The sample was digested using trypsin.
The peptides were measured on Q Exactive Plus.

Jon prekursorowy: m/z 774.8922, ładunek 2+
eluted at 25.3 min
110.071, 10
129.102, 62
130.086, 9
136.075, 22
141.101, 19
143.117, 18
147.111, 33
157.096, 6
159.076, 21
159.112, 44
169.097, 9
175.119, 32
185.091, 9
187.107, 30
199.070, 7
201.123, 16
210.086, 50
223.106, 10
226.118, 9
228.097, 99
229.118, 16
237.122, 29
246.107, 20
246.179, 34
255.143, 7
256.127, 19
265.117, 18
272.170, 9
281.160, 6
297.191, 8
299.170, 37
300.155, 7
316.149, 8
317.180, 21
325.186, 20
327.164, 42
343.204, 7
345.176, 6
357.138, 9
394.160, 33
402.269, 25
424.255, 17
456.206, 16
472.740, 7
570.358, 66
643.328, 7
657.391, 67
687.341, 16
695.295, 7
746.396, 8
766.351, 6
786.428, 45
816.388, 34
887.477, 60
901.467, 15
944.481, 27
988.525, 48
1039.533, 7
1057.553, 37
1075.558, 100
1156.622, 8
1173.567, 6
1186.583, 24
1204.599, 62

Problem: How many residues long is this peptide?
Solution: A total of 16 residues.

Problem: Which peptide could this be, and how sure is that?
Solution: ASSVESTTESPAGVVK
Confidence in the match: 99%

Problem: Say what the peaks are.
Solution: y1-H2O+ 129.10, y1-NH3+ 130.09, internal PA-CO 141.10, y1+ 147.11, internal GV 157.10, b2+ 159.08, internal SV-CO 159.11, internal PA 169.10, internal SP 185.09, internal SV 187.11, internal VE-CO 201.12, internal PAG 226.12, b3-H2O+ 228.10, internal VE 229.12, b3+ 246.11, y2+ 246.18, internal SPA 256.13, internal SVE 316.15, a4+ 317.18, internal PAGV 325.19, b4-H2O+ 327.16, b4+ 345.18, y4+ 402.27, internal PAGVV 424.26, b5-H2O+ 456.21, y6+ 570.36, y13-H2O++ 643.33, y7+ 657.39, y14-NH3++ 687.34, y8+ 786.43, y9+ 887.48, y10+ 988.53, y11-H2O+ 1057.55, y11+ 1075.56, y12-H2O+ 1186.58, y12+ 1204.60

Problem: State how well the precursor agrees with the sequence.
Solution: The error is +1.3 ppm relative to the theoretical m/z of 774.8912.

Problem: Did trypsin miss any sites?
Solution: No, none.

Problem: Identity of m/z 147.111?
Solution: m/z 147.111 is assigned as y1+, that is, the last residue (K), charge 1+.